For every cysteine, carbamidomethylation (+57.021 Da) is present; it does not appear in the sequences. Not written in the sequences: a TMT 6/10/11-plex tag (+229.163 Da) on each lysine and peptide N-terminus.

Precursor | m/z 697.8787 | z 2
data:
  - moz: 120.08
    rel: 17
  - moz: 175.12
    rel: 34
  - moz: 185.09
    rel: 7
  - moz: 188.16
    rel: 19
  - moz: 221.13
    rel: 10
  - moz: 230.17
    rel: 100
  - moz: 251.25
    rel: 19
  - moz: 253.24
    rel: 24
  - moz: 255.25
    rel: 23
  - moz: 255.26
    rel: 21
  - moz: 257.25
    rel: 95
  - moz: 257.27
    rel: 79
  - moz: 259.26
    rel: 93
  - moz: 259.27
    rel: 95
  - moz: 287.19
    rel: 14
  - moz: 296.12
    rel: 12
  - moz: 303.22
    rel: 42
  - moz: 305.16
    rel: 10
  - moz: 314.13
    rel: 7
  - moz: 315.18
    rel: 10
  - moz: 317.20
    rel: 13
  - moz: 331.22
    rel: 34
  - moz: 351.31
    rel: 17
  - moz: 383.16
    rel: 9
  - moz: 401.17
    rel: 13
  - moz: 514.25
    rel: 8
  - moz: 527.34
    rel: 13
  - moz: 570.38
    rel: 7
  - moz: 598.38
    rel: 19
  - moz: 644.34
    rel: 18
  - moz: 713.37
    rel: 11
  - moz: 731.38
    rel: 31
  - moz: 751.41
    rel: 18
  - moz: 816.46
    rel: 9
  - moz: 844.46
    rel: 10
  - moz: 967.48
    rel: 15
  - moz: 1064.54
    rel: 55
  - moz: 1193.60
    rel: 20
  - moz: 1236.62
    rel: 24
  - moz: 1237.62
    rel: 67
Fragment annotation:
y1 +R: 175.12
y6: 751.41
y8 +SE: 967.48
y9 +P: 1064.54
b1 +T: 331.22
b4 +PSE: 644.34
b5 +S: 731.38
b6 +L: 844.46
y2-NH3: 305.16
b5-H2O: 713.37
a1: 303.22
a6: 816.46
internal PSE-H2O: 296.12
internal PSE: 314.13
internal PSES: 401.17
internal PSESL: 514.25
immonium F: 120.08
tag ion: 230.17
Putative peptide: TPSESLQTFR (prob. 99%)
Molecular formula: C58[13C]4H100N15[15N]O20
Monoisotopic mass: 1393.7404 Da
Share of listed intensity explained: 39%
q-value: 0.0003
Source protein: Microsomal prostaglandin-E synthase 2 (MGAL_10B086983, A0A8B6HCU7)
Precursor neutral mass: 1393.743 Da
Residues the ladder does not order: S3-E4, Q7-F9

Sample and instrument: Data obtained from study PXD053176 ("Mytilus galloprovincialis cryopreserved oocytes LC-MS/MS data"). The sample was prepared from Mytilus galloprovincialis. Digestion was done with trypsin. The measurements were made on LTQ Orbitrap Elite.